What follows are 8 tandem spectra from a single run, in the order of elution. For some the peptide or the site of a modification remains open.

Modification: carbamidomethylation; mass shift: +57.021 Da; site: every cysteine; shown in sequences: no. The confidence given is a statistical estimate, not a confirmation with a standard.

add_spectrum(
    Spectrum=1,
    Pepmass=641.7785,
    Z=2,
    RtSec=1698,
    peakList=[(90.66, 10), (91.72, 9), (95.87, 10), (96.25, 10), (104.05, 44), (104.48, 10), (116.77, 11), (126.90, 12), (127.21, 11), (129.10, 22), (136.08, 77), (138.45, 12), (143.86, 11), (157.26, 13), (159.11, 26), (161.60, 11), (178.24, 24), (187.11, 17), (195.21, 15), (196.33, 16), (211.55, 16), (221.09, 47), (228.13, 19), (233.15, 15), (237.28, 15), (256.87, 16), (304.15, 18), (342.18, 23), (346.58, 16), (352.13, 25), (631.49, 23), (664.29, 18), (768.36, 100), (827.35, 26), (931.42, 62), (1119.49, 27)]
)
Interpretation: YGMYGAYNSTR (0.90)
Chemical formula: C56H79N15O18S
Theoretical neutral mass: 1281.5448 Da
Bond coverage: 4 of 10
Residues the ladder does not order: G5-R11
Assignments: 768.36 is y7; 931.42 is y8; 1119.49 is y10; 221.09 is b2; 352.13 is b3; 104.05 is immonium M; 136.08 is immonium Y

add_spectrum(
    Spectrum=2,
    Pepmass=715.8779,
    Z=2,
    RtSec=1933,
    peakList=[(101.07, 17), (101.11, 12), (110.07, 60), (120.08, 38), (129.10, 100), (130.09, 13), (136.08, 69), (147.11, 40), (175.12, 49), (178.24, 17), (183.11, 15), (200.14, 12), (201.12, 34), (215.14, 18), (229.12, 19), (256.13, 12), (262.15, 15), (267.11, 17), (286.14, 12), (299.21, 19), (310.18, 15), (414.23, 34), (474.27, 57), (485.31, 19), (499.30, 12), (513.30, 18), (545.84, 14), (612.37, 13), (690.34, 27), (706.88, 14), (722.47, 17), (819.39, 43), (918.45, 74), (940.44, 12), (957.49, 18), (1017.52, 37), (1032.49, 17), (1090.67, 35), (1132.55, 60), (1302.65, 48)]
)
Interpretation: KGIDVVETDLGER (0.99)
Chemical formula: C60H103N17O23
Theoretical neutral mass: 1429.7413 Da
Bond coverage: 8 of 12
Residues the ladder does not order: G2-I3, T8-D9, L10-E12
Assignments: 175.12 is y1; 474.27 is y4; 690.34 is y6; 819.39 is y7; 918.45 is y8; 1017.52 is y9; 1132.55 is y10; 1302.65 is y12; 299.21 is b3; 414.23 is b4; 513.30 is b5; 612.37 is b6; 957.49 is b9; 101.11 is a1; 485.31 is a5; 706.88 is parent-18^2+; 201.12 is ID-28 internal; 229.12 is ID internal; 286.14 is GID internal

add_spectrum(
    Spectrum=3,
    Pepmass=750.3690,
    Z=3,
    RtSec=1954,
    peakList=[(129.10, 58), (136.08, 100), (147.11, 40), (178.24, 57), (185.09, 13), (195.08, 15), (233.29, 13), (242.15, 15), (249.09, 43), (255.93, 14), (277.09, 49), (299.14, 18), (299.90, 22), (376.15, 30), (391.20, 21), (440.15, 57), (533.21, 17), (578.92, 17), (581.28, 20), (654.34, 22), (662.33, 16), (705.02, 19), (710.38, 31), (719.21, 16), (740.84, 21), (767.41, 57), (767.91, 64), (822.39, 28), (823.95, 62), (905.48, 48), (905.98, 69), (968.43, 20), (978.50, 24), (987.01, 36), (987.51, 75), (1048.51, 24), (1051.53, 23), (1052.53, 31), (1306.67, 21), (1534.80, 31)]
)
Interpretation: M(ox)EYYINIDNEKRGPYSIK (0.90)
Chemical formula: C100H153N25O32S
Theoretical neutral mass: 2248.0834 Da
Bond coverage: 8 of 17
Residues the ladder does not order: D8-I17
Assignments: 147.11 is y1; 1306.67 is y11; 710.38 is y12^2+; 767.41 is y13^2+; 823.95 is y14^2+; 905.48 is y15^2+; 987.01 is y16^2+; 1051.53 is y17^2+; 277.09 is b2; 440.15 is b3; 129.10 is y1-18; 978.50 is y16-17^2+; 376.15 is b3-64; 249.09 is a2; 391.20 is YIN internal; 136.08 is immonium Y; 767.91 is y13^2+ isotope; 905.98 is y15^2+ isotope; 987.51 is y16^2+ isotope

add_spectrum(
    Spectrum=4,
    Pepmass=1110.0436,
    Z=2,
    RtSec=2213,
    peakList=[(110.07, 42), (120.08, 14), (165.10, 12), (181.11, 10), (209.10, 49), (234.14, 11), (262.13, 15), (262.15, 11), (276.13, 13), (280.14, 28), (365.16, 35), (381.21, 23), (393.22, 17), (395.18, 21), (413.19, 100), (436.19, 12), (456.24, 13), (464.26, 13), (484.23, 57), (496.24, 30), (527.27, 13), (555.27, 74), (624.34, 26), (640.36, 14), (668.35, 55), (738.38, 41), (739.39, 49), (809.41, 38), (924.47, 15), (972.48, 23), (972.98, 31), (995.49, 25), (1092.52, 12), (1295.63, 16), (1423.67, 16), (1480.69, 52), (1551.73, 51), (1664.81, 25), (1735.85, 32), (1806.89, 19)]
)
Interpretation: FQHAALAGGAWNWANKDFSK (0.99)
Chemical formula: C103H143N29O27
Theoretical neutral mass: 2218.0708 Da
Bond coverage: 15 of 19
Residues the ladder does not order: F1-Q2, G9-A10, W11-N12, S19-K20
Assignments: 234.14 is y2; 381.21 is y3; 496.24 is y4; 624.34 is y5; 738.38 is y6; 809.41 is y7; 995.49 is y8; 1423.67 is y12; 1480.69 is y13; 1551.73 is y14; 1664.81 is y15; 1735.85 is y16; 1806.89 is y17; 972.48 is y18^2+; 276.13 is b2; 413.19 is b3; 484.23 is b4; 555.27 is b5; 668.35 is b6; 739.39 is b7; 924.47 is b10; 395.18 is b3-18; 456.24 is a4; 527.27 is a5; 640.36 is a6; 181.11 is HA-28 internal; 209.10 is HA internal; 280.14 is HAA internal; 393.22 is HAAL internal; 110.07 is immonium H; 120.08 is immonium F; 972.98 is y18^2+ isotope

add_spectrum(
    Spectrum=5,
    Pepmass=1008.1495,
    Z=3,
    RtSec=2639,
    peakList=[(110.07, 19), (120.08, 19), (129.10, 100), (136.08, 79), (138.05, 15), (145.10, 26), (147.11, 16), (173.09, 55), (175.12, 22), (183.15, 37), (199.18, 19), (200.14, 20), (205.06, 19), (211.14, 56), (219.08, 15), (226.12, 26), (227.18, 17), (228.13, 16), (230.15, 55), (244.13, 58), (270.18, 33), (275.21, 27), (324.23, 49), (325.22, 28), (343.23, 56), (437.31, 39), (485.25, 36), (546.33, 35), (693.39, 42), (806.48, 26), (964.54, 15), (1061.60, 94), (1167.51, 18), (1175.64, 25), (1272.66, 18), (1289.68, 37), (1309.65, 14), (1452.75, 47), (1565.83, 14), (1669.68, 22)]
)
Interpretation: TAAM(ox)GNASVAAEGM(ox)YLYNNPSALFGVDKK (0.90)
Chemical formula: C131H204N34O44S2
Theoretical neutral mass: 3021.4212 Da
Bond coverage: 13 of 28
Residues the ladder does not order: T1-A2, M4-Y15, S21-A22, G25-D27
Assignments: 147.11 is y1; 275.21 is y2; 546.33 is y5; 693.39 is y6; 806.48 is y7; 964.54 is y9; 1061.60 is y10; 1175.64 is y11; 1289.68 is y12; 1452.75 is y13; 1565.83 is y14; 173.09 is b2; 244.13 is b3; 129.10 is y1-18; 1272.66 is y12-17; 226.12 is b3-18; 145.10 is a2; 205.06 is M(ox)G internal; 219.08 is AM(ox) internal; 120.08 is immonium F; 136.08 is immonium Y

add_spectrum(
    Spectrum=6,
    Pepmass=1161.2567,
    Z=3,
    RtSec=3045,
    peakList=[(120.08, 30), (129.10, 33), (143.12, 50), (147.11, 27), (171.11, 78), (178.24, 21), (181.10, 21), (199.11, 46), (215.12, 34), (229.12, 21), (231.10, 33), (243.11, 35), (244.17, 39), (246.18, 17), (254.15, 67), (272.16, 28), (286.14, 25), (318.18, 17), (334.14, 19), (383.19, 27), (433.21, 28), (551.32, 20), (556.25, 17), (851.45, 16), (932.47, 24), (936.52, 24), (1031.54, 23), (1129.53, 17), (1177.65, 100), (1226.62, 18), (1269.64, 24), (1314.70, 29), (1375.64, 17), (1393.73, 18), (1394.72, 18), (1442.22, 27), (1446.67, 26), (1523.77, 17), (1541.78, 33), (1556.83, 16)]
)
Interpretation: GITEPTPTFSACFGQAFLELHPTKYAEELVK (0.90)
Chemical formula: C160H241N37O48S
Theoretical neutral mass: 3480.7275 Da
Bond coverage: 10 of 30
Residues the ladder does not order: G1-I2, E4-T6, P7-F9, S10-L18, E19-L20, P22-K24, Y25-L29
Assignments: 147.11 is y1; 246.18 is y2; 851.45 is y7; 1177.65 is y10; 1314.70 is y11; 1556.83 is y13; 1269.64 is y22^2+; 1442.22 is y25^2+; 171.11 is b2; 272.16 is b3; 129.10 is y1-18; 254.15 is b3-18; 383.19 is b4-18; 143.12 is a2; 244.17 is a3; 181.10 is PT-18 internal; 199.11 is PT internal; 231.10 is TE internal; 433.21 is PTFS internal; 120.08 is immonium F

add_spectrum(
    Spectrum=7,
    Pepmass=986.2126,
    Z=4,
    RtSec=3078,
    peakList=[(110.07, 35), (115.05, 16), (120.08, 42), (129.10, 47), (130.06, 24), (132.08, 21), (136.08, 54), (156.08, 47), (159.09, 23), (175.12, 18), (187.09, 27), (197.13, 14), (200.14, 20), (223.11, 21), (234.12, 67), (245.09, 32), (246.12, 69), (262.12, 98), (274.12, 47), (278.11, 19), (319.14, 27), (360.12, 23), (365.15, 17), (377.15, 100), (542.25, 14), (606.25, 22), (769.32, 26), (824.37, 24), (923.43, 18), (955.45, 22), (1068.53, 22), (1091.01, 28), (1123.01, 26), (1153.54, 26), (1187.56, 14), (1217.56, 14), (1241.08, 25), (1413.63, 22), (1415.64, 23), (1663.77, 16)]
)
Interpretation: SWSYNYQQVLNWKPVFGLHDFDFM(ox)VGHEYYR (0.60)
Assignments: 175.12 is y1; 824.37 is y6; 923.43 is y7; 1123.01 is y18^2+; 274.12 is b2; 1153.54 is y9-64; 1415.64 is y11-64; 1091.01 is y18-64^2+; 246.12 is a2; 365.15 is SYN internal; 110.07 is immonium H; 120.08 is immonium F; 136.08 is immonium Y; 159.09 is immonium W

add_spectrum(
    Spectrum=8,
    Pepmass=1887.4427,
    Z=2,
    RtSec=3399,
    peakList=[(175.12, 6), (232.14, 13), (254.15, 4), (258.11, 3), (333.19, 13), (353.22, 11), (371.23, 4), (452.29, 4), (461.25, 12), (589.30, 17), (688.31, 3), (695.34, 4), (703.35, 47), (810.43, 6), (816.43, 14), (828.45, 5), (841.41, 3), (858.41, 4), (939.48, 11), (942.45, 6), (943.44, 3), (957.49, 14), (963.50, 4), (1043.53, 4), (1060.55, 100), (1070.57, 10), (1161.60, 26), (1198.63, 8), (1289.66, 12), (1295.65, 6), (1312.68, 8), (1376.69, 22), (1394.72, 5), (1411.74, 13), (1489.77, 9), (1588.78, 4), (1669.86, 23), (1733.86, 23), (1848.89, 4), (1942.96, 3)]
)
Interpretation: VGLTVTEQELQNVLNEGTDPM(ox)LSQTPFINQQTGR (0.98)
Chemical formula: C160H261N45O58S
Theoretical neutral mass: 3772.8578 Da
Bond coverage: 22 of 33
Residues the ladder does not order: V1-T4, V5-Q8, L14-T18, P20-M21
Assignments: 175.12 is y1; 232.14 is y2; 333.19 is y3; 461.25 is y4; 589.30 is y5; 703.35 is y6; 816.43 is y7; 963.50 is y8; 1060.55 is y9; 1161.60 is y10; 1289.66 is y11; 1376.69 is y12; 1489.77 is y13; 1733.86 is y15; 1848.89 is y16; 371.23 is b4; 828.45 is b8; 957.49 is b9; 1070.57 is b10; 1198.63 is b11; 1312.68 is b12; 1411.74 is b13; 1043.53 is y9-17; 1669.86 is y15-64; 1942.96 is y18-64; 353.22 is b4-18; 452.29 is b5-18; 810.43 is b8-18; 939.48 is b9-18; 1295.65 is b12-17; 1394.72 is b13-17; 258.11 is EQ internal

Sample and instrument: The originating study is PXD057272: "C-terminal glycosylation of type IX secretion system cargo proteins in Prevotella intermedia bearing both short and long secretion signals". The sample analysed here came from Prevotella intermedia ATCC 25611 = DSM 20706. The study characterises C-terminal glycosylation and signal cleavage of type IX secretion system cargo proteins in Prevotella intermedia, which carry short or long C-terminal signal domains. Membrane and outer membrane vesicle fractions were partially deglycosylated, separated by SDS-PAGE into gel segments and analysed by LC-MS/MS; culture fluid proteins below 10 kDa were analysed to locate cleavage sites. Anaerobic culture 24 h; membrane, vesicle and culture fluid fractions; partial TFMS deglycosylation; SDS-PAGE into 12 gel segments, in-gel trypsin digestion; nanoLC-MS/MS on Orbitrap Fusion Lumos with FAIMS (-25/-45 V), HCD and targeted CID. Recorded for this sample: strain: ATCC 25611; medium: brain-heart infusion and tryptic soy broth with hemin, vitamin K and cysteine; time: 24 h growth. Digestion enzyme: trypsin. Acquired on Orbitrap Fusion Lumos.